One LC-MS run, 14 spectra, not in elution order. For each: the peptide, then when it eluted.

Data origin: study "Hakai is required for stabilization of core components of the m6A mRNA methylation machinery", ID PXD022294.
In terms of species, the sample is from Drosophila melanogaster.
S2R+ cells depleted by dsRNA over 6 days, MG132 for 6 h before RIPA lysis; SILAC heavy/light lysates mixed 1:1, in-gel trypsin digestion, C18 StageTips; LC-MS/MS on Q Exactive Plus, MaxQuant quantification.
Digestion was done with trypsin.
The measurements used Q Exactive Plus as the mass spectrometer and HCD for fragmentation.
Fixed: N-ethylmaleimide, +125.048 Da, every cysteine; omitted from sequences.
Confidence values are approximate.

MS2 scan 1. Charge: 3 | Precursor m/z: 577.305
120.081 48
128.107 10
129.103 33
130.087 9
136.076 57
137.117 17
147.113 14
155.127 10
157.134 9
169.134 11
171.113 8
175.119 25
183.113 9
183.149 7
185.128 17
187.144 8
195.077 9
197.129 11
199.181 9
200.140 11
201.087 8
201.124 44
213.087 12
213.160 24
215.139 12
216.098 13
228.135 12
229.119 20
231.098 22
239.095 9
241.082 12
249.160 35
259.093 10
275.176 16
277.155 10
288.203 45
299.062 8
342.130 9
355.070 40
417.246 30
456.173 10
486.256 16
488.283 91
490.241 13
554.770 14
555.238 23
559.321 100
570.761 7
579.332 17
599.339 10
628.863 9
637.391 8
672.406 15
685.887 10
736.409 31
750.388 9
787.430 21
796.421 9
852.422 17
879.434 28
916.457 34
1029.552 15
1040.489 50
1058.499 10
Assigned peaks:
  175.119 y1
  288.203 y2
  417.246 y3
  488.283 y4
  559.321 y5
  672.406 y6
  787.430 y7
  1029.552 y9
  579.332 y10 2+
  628.863 y11 2+
  685.887 y12 2+
  736.409 y13 2+
  259.093 b2
  1058.499 b9
  241.082 b2-H2O
  342.130 b3-H2O
  456.173 b4-H2O
  555.238 b5-H2O
  796.421 b7-H2O
  1040.489 b9-H2O
  231.098 a2
  157.134 int LA-CO
  185.128 int LA
  201.087 int AE
  201.124 int DL-CO
  216.098 int TN
  229.119 int DL
  486.256 int KLED
Sequence: EETNVKLEDLAAEIR
Conf.: almost certain, 99%
RT (min): 101.6

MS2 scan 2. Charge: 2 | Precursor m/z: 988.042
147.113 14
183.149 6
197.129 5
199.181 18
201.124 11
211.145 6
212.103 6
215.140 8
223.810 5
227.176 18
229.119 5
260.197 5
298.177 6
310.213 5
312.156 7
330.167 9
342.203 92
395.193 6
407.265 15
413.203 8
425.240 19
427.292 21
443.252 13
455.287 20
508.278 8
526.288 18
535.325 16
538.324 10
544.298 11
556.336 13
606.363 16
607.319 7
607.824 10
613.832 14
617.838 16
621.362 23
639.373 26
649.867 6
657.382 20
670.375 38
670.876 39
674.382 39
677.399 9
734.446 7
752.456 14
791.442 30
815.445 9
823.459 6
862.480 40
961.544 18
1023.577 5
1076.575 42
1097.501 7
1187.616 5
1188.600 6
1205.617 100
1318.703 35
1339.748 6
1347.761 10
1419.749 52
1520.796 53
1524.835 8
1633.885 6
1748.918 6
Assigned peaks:
  147.113 y1
  260.197 y2
  407.265 y3
  535.325 y4
  606.363 y5
  677.399 y6
  791.442 y7
  862.480 y8
  961.544 y9
  1076.575 y10
  1205.617 y11
  1318.703 y12
  1419.749 y13
  1520.796 y14
  1633.885 y15
  1748.918 y16
  227.176 b2
  342.203 b3
  455.287 b4
  556.336 b5
  657.382 b6
  1187.616 y11-H2O
  1188.600 y11-NH3
  538.324 b5-H2O
  639.373 b6-H2O
  752.456 b7-H2O
  199.181 a2
  427.292 a4
  197.129 int IT-H2O
  201.124 int LD-CO
  215.140 int IT
  229.119 int LD
  312.156 int DIT-H2O
  330.167 int DIT
  443.252 int LDIT
Sequence: LLDITTIEDVANAAQFIK
Conf.: almost certain, 99%
RT (min): 153.4

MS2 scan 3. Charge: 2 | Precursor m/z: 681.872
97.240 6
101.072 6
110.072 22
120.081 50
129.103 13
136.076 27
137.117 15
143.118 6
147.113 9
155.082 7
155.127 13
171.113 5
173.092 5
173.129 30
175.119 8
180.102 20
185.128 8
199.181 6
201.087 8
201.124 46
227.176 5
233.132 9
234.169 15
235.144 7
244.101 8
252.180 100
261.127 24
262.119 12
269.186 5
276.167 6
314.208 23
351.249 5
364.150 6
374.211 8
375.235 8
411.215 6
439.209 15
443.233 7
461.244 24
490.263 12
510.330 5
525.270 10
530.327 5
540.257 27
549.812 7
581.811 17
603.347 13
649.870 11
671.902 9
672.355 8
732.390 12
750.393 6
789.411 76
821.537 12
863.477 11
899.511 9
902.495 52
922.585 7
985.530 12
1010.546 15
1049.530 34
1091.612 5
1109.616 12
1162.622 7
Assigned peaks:
  175.119 y1
  276.167 y2
  375.235 y3
  490.263 y4
  603.347 y5
  732.390 y6
  789.411 y7
  902.495 y8
  1049.530 y9
  525.270 y9 2+
  1162.622 y10
  581.811 y10 2+
  201.124 b2
  314.208 b3
  461.244 b4
  985.530 y9-CH4SO
  549.812 y10-CH4SO 2+
  443.233 b4-H2O
  510.330 b5-CH4SO
  173.129 a2
  649.870 parent-CH4SO 2+
  374.211 int LIM(+15.99)
Sequence: SLIM(+15.99)LGEIDVTR
Conf.: almost certain, 99%
RT (min): 116.2

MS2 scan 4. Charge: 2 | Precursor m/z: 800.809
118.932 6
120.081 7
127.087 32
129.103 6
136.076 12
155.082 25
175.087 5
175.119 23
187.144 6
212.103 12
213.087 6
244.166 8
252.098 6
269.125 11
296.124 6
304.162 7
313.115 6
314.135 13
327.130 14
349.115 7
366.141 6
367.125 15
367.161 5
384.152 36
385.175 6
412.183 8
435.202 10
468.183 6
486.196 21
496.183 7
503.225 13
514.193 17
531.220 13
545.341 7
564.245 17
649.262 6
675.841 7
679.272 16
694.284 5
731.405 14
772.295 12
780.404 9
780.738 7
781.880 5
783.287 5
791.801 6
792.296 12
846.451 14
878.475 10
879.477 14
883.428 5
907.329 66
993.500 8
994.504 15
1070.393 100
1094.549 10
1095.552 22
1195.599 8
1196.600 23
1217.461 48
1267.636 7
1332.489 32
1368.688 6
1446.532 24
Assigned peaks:
  175.119 y1
  304.162 y2
  435.202 y3
  564.245 y4
  679.272 y5
  907.329 y6
  1070.393 y7
  1217.461 y8
  1332.489 y9
  1446.532 y10
  772.295 y11 2+
  155.082 b2
  269.125 b3
  384.152 b4
  531.220 b5
  694.284 b6
  252.098 b3-NH3
  366.141 b4-H2O
  367.125 b4-NH3
  514.193 b5-NH3
  127.087 a2
  503.225 a5
  791.801 parent-H2O 2+
  792.296 parent-NH3 2+
  212.103 int PN
  327.130 int PND
  120.081 imm F
  136.076 imm Y
Sequence: GPNDFYCDEMER
Conf.: almost certain, 99%
RT (min): 90.0

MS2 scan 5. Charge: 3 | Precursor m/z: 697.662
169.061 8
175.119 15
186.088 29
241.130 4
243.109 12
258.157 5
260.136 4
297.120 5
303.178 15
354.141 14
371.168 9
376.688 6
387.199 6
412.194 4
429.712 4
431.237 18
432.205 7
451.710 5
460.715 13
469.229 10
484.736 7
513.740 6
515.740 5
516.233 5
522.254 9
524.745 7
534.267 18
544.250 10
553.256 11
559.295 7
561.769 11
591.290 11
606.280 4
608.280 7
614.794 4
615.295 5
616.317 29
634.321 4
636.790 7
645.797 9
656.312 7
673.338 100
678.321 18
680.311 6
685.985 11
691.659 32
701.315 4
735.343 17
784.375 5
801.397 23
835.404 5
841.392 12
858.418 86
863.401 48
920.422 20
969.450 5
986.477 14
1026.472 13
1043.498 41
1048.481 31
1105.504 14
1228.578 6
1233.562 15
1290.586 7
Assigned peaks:
  175.119 y1
  303.178 y2
  431.237 y3
  559.295 y4
  616.317 y5
  673.338 y6
  801.397 y7
  858.418 y8
  429.712 y8 2+
  986.477 y9
  1043.498 y10
  522.254 y10 2+
  1228.578 y12
  614.794 y12 2+
  258.157 b2
  387.199 b3
  534.267 b4
  591.290 b5
  678.321 b6
  735.343 b7
  863.401 b8
  432.205 b8 2+
  920.422 b9
  460.715 b9 2+
  1048.481 b10
  524.745 b10 2+
  1105.504 b11
  553.256 b11 2+
  1233.562 b12
  1290.586 b13
  645.797 b13 2+
  656.312 y6-NH3
  784.375 y7-NH3
  841.392 y8-NH3
  969.450 y9-NH3
  1026.472 y10-NH3
  513.740 y10-NH3 2+
  606.280 y12-NH3 2+
  241.130 b2-NH3
  451.710 b9-H2O 2+
  515.740 b10-H2O 2+
  516.233 b10-NH3 2+
  544.250 b11-H2O 2+
  608.280 b12-H2O 2+
  636.790 b13-H2O 2+
  701.315 b14-NH3 2+
  835.404 a8
  691.659 parent-H2O 3+
  186.088 int GQ
  243.109 int GQG
  371.168 int GQGQ
  615.295 y12 2+ isotope
Sequence: TREFGSGQGQGQGQGGQQQR
Conf.: almost certain, 99%
RT (min): 16.1

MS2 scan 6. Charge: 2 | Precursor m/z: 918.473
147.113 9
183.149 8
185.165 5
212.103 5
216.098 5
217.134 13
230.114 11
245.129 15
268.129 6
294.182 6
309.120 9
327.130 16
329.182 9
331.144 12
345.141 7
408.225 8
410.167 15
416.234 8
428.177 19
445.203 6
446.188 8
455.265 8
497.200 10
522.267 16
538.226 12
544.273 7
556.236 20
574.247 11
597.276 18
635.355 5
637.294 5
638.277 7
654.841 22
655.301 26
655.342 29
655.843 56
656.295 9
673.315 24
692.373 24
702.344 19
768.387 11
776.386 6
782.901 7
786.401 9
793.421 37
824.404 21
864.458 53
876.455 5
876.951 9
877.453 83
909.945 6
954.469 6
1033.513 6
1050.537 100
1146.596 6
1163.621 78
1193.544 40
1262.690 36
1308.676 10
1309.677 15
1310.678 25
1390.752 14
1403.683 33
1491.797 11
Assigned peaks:
  147.113 y1
  294.182 y2
  408.225 y3
  522.267 y4
  635.355 y5
  692.373 y6
  793.421 y7
  864.458 y8
  1050.537 y9
  1163.621 y10
  1262.690 y11
  1390.752 y12
  1491.797 y13
  345.141 b3
  446.188 b4
  574.247 b5
  673.315 b6
  786.401 b7
  1033.513 y9-NH3
  1146.596 y10-NH3
  327.130 b3-H2O
  428.177 b4-H2O
  556.236 b5-H2O
  655.301 b6-H2O
  656.295 b6-NH3
  768.387 b7-H2O
  954.469 b8-H2O
  212.103 int QT-H2O
  216.098 int SQ
  230.114 int QT
  329.182 int TQV
  445.203 int SQTQ
Sequence: ESQTQVIWATGLNNFK
Conf.: almost certain, 99%
RT (min): 121.7

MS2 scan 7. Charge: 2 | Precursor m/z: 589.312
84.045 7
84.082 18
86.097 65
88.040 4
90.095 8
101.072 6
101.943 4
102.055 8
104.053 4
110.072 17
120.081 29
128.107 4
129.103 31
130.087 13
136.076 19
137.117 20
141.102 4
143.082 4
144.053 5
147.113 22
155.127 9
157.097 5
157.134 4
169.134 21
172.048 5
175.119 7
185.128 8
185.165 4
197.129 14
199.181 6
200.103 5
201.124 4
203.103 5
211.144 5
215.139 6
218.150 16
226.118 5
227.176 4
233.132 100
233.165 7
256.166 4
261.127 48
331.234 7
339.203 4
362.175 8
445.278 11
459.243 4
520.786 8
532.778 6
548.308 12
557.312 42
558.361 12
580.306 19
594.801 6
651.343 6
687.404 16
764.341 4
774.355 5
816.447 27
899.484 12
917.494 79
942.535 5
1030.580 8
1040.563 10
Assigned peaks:
  147.113 y1
  218.150 y2
  331.234 y3
  445.278 y4
  558.361 y5
  687.404 y6
  816.447 y7
  917.494 y8
  1030.580 y9
  261.127 b2
  362.175 b3
  129.103 y1-H2O
  130.087 y1-NH3
  201.124 y2-NH3
  899.484 y8-H2O
  197.129 b2-CH4SO
  233.132 a2
  557.312 parent-CH4SO 2+
  580.306 parent-H2O 2+
  157.134 int LA-CO
  185.128 int LA
  215.139 int LT
  84.045 imm E-H2O
  84.082 imm K-NH3
  86.097 imm L/I
  102.055 imm E
  104.053 imm M
Sequence: M(+15.99)LTEELNLAK
Conf.: almost certain, 99%
RT (min): 71.8

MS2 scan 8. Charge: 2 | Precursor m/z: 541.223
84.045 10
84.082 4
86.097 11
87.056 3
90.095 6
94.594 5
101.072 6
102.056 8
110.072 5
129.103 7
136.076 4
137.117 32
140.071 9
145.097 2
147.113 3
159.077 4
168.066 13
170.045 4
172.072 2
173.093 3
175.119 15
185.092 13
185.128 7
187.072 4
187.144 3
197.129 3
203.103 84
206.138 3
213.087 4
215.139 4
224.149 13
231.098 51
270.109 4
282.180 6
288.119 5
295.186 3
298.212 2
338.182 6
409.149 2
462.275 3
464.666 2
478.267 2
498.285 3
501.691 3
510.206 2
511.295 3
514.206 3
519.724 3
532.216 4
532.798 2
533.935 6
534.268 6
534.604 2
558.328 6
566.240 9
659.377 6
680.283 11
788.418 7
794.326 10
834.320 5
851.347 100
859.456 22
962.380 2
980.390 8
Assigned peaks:
  175.119 y1
  338.182 y2
  566.240 y3
  680.283 y4
  794.326 y5
  851.347 y6
  980.390 y7
  231.098 b2
  288.119 b3
  834.320 y6-NH3
  962.380 y7-H2O
  213.087 b2-H2O
  270.109 b3-H2O
  203.103 a2
  532.216 parent-H2O 2+
  159.077 int EG-CO
  172.072 int GN
  187.072 int EG
  84.045 imm E-H2O
  87.056 imm N
  102.056 imm E
  136.076 imm Y
Sequence: TEGNNCYR
Conf.: almost certain, 99%
RT (min): 24.9

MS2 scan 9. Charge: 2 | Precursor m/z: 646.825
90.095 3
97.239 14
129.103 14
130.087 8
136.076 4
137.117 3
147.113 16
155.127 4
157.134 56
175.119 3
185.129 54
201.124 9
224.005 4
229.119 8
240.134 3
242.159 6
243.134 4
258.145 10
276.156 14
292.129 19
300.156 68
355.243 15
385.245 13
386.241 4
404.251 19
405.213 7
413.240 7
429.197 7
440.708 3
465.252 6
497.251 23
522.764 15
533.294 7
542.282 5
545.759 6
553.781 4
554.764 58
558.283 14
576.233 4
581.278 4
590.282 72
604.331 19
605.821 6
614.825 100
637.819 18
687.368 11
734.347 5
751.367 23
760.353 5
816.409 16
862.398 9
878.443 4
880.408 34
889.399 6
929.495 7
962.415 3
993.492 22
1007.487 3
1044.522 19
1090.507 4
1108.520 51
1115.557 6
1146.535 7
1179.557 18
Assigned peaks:
  147.113 y1
  276.156 y2
  404.251 y3
  533.294 y4
  604.331 y5
  751.367 y6
  880.408 y7
  440.708 y7 2+
  993.492 y8
  497.251 y8 2+
  1108.520 y9
  554.764 y9 2+
  1179.557 y10
  590.282 y10 2+
  185.129 b2
  300.156 b3
  413.240 b4
  542.282 b5
  760.353 b7
  889.399 b8
  1146.535 b10
  129.103 y1-H2O
  130.087 y1-NH3
  258.145 y2-H2O
  386.241 y3-H2O
  687.368 y6-CH4SO
  734.347 y6-NH3
  816.409 y7-CH4SO
  862.398 y7-H2O
  929.495 y8-CH4SO
  465.252 y8-CH4SO 2+
  1044.522 y9-CH4SO
  1090.507 y9-H2O
  522.764 y9-CH4SO 2+
  545.759 y9-H2O 2+
  1115.557 y10-CH4SO
  558.283 y10-CH4SO 2+
  581.278 y10-H2O 2+
  157.134 a2
  385.245 a4
  614.825 parent-CH4SO 2+
  637.819 parent-H2O 2+
  201.124 int DL-CO
  229.119 int DL
  243.134 int LE
  429.197 int ADLE
Sequence: IADLEM(+15.99)AEKEK
Conf.: almost certain, 99%
RT (min): 35.5

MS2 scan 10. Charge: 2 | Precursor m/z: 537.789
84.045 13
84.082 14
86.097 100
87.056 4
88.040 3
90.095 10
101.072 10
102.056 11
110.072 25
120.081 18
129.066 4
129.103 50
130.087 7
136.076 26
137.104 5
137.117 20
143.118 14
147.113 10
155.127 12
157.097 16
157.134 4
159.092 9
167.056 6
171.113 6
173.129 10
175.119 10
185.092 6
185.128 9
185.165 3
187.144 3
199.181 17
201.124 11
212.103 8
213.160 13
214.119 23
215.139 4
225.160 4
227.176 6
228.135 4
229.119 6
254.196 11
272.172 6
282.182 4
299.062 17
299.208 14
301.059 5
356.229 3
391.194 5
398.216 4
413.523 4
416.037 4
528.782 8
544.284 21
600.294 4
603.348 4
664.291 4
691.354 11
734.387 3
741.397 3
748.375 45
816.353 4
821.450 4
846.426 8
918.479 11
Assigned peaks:
  175.119 y1
  272.172 y2
  544.284 y5
  691.354 y6
  748.375 y7
  918.479 y9
  157.097 b2
  214.119 b3
  129.103 a2
  528.782 parent-H2O 2+
  143.118 int GL-CO
  171.113 int GL
  228.135 int GLG
  84.045 imm Q-NH3
  86.097 imm L/I
  101.072 imm Q
  120.081 imm F
Sequence: GVGLGFGSQPR
Conf.: almost certain, 99%
RT (min): 62.9

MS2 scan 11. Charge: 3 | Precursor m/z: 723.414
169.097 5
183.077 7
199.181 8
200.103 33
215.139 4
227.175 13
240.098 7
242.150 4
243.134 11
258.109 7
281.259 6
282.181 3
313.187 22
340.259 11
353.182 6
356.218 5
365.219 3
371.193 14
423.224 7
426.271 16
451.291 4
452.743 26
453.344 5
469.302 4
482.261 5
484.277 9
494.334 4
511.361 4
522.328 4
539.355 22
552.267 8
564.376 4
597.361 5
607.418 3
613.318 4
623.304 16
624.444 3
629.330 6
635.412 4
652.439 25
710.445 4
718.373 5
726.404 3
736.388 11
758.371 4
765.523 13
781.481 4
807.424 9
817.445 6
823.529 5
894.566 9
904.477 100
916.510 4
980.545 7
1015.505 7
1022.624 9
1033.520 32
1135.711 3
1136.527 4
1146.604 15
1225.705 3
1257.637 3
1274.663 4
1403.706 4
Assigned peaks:
  423.224 y3
  552.267 y4
  623.304 y5
  736.388 y6
  807.424 y7
  904.477 y8
  452.743 y8 2+
  1033.520 y9
  1146.604 y10
  1274.663 y11
  1403.706 y12
  200.103 b2
  313.187 b3
  426.271 b4
  539.355 b5
  652.439 b6
  765.523 b7
  894.566 b8
  1022.624 b9
  1135.711 b10
  718.373 y6-H2O
  1015.505 y9-H2O
  1257.637 y11-NH3
  183.077 b2-NH3
  522.328 b5-NH3
  635.412 b6-NH3
  511.361 a5
  624.444 a6
  169.097 int PA
  199.181 int IL-CO
  215.139 int LE-CO
  227.175 int IL
  240.098 int EQ-H2O
  242.150 int QI
  243.134 int LE
  258.109 int EQ
  282.181 int PAL
  340.259 int ILL
  353.182 int LEQ-H2O
  356.218 int LLE
  371.193 int LEQ
  453.344 int ILLL
  469.302 int LLLE
  482.261 int PALAE
  484.277 int LLEQ
  629.330 int PALAEF
Sequence: AQILLLLEQIEPALAEFEK
Conf.: almost certain, 99%
RT (min): 156.2

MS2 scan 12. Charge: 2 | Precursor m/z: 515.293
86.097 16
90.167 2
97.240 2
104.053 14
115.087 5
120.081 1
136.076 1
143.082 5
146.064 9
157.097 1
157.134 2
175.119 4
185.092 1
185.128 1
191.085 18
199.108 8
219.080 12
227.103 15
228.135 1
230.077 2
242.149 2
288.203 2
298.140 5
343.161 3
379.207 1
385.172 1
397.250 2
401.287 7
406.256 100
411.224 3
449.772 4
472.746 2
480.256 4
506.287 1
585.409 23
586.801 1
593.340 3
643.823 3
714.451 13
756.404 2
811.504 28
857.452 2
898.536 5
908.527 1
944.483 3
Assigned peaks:
  175.119 y1
  288.203 y2
  401.287 y3
  585.409 y5
  714.451 y6
  811.504 y7
  406.256 y7 2+
  898.536 y8
  449.772 y8 2+
  219.080 b2
  397.250 y7-H2O 2+
  191.085 a2
  506.287 parent-H2O 2+
  157.097 int SP-CO
  157.134 int AI-CO
  185.092 int SP
  185.128 int AI
  199.108 int PE-CO
  227.103 int PE
  298.140 int PEA
  385.172 int SPEA
  411.224 int PEAI
  86.097 imm L/I
  104.053 imm M
Sequence: MSPEAILLR
Conf.: almost certain, 99%
RT (min): 95.4

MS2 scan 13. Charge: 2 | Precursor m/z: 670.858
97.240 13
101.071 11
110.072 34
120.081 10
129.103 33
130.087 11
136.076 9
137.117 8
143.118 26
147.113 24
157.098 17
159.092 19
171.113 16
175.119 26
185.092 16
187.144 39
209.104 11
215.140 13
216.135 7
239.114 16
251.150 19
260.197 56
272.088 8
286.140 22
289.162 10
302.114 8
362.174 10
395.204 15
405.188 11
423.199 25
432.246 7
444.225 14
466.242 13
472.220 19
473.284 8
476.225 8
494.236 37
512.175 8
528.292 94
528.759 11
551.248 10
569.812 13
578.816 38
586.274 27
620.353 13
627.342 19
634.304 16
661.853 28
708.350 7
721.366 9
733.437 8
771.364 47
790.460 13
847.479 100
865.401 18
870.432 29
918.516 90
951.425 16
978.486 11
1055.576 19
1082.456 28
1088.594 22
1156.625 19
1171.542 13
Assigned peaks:
  175.119 y1
  289.162 y2
  473.284 y4
  620.353 y5
  733.437 y6
  790.460 y7
  847.479 y8
  918.516 y9
  1055.576 y10
  528.292 y10 2+
  1156.625 y11
  578.816 y11 2+
  627.342 y12 2+
  185.092 b2
  286.140 b3
  423.199 b4
  494.236 b5
  721.366 b8
  569.812 y11-H2O 2+
  405.188 b4-H2O
  476.225 b5-H2O
  157.098 a2
  395.204 a4
  466.242 a5
  661.853 parent-H2O 2+
  209.104 int HA
  239.114 int TH
  110.072 imm H
  120.081 imm F
Sequence: SPTHAGGLFAINR
Conf.: almost certain, 99%
Looks chimeric with: AVDWVHSDGDLK [z=2] - y1 147.113, b2 171.113, y2 260.197, y4 432.246, b4 472.220, y6 634.304, b6 708.350, y7 771.364, y8 870.432, b10 1082.456, y10 1171.542
RT (min): 61.3

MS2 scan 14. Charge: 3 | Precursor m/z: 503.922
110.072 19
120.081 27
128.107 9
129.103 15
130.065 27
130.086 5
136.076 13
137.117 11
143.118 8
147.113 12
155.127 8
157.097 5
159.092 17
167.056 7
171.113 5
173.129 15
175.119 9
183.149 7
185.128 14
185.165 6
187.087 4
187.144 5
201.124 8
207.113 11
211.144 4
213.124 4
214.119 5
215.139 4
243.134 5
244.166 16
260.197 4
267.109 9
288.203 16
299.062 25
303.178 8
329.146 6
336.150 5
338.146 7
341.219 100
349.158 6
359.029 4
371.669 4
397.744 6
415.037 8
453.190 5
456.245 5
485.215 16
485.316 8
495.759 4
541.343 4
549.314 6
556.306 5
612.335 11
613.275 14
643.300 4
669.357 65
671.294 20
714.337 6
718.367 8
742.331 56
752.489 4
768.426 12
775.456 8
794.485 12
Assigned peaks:
  147.113 y1
  244.166 y2
  341.219 y3
  171.113 y3 2+
  456.245 y4
  612.335 y6
  669.357 y7
  768.426 y8
  267.109 b2
  338.146 b3
  485.215 b4
  671.294 b5
  336.150 b5 2+
  742.331 b6
  371.669 b6 2+
  129.103 y1-H2O
  130.086 y1-NH3
  643.300 a5
  714.337 a6
  157.097 int VG
  214.119 int VGG
  329.146 int GGVD
  110.072 imm H
  120.081 imm F
  159.092 imm W
Sequence: HEAFWAVGGVDPPK
Conf.: almost certain, 99%
RT (min): 86.5